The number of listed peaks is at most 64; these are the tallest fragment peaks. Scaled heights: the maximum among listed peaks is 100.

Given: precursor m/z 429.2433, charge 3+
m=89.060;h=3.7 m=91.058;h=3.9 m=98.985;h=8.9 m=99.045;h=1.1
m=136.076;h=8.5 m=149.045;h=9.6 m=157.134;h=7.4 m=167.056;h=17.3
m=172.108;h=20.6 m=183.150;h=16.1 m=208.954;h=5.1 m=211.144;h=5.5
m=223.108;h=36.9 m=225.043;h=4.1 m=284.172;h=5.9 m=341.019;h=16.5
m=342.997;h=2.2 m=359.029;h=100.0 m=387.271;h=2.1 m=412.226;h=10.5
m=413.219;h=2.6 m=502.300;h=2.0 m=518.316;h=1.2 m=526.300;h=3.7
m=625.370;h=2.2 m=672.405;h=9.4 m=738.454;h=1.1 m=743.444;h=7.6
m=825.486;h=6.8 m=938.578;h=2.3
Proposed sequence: SYPLSLVLEHK
Probability correct: 99%
PTMs: none
Share of listed intensity explained: 22%
Backbone bonds with an ion: 8 of 10
Observed mass: 1284.708 Da
Order taken from the database: S1-Y2, H10-K11
What each peak is: 223.11 a2 | 136.08 immonium Y | 825.49 y7 | 284.17 y2 | 526.30 y4 | 413.22 y3 | 938.58 y8 | 625.37 y5 | 518.32 y9++ | 738.45 y6

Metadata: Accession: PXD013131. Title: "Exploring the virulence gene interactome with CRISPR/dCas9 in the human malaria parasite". This one is from Plasmodium falciparum 3D7. Experimental condition: strain: 3D7. Digestion of the proteins employed trypsin. Precursors were fragmented using HCD; instrument: Q Exactive HF-X.